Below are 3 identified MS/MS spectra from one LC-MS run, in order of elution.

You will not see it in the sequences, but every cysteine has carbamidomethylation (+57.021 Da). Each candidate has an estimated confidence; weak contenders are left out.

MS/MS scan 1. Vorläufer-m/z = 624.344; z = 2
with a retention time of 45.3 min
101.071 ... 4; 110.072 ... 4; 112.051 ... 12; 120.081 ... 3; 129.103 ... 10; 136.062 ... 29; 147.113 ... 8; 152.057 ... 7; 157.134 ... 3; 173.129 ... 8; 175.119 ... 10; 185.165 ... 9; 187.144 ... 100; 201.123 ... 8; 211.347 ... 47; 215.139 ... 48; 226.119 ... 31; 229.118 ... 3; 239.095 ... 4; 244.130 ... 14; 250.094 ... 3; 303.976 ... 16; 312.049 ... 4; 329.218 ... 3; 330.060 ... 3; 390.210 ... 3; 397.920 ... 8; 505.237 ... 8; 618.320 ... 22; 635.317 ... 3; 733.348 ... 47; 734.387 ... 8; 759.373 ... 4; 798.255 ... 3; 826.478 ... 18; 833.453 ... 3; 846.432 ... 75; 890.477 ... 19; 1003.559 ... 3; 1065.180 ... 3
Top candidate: GSVIGVVQM[Oxidation]VNK picked at isotope +1
How sure: 0.90
What each peak is: 226.119 (b3-H2O+); 890.477 (y8+); 826.478 (y8-CH4SO+); 244.130 (b3+); 129.103 (y1-H2O+); 734.387 (y6+); 147.113 (y1+); 101.071 (imm Q); 833.453 (y7+); 635.317 (y5+); 1003.559 (y9+)

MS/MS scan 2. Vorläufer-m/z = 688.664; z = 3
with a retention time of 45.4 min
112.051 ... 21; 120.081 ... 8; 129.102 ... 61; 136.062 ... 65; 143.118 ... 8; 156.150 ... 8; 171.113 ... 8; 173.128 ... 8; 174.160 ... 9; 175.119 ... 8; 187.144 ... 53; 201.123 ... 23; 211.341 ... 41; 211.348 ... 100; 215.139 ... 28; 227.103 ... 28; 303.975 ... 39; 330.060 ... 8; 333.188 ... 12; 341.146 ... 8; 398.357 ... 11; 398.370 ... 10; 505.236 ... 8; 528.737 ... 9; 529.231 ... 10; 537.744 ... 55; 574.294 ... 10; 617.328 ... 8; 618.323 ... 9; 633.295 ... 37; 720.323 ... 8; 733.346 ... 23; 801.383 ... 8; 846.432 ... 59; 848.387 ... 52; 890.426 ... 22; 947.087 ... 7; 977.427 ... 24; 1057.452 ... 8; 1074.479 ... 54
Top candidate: LSGISM[Oxidation]DVAVPENTGQDSAR picked at isotope +1
How sure: 0.90
What each peak is: 537.744 (y10++); 1074.479 (y10+); 848.387 (y8+); 633.295 (y6+); 977.427 (y9+); 201.123 (b2+); 890.426 (b9+); 333.188 (y3+); 529.231 (y10-NH3++); 528.737 (y10-H2O++); 720.323 (b7+); 801.383 (b8-H2O+); 1057.452 (y10-NH3+); 341.146 (int PEN); 175.119 (y1+); 173.128 (a2+)

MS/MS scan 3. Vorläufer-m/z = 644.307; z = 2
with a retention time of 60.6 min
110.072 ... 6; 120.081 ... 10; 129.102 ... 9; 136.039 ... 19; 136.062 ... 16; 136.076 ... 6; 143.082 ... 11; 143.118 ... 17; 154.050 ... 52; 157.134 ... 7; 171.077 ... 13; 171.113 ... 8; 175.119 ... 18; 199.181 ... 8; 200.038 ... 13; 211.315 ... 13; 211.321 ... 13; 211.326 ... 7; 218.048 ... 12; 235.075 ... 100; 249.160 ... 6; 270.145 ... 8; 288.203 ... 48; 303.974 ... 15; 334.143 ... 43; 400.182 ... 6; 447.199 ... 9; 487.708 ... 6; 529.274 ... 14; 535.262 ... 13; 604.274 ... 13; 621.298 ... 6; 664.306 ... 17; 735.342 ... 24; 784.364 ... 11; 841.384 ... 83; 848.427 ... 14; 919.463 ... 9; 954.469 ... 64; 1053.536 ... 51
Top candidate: SM[Oxidation]VLGYW[Dioxidation]DIR
How sure: 0.90
What each peak is: 235.075 (b2+); 841.384 (y6+); 954.469 (y7+); 1053.536 (y8+); 288.203 (y2+); 334.143 (b3+); 175.119 (y1+); 143.118 (int LG-CO); 604.274 (y4-NH3+); 171.077 (b2-CH4SO+); 784.364 (y5+); 270.145 (b3-CH4SO+); 171.113 (int LG); 621.298 (y4+); 136.076 (imm Y)

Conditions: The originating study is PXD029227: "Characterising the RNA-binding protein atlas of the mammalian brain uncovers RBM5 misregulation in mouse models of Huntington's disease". The sample was sourced from Mus musculus. Sample conditions: material: brain hemisphere dissociated cells; genotype: wild type (R6/2 littermate); treatment: not cross-linked; extract: oligo(dT) pull-down of RNA-bound peptides; method: Q Exactive HF, C18 nanoLC, DDA. Proteolysis was carried out with trypsin. Fragmentation mode: HCD.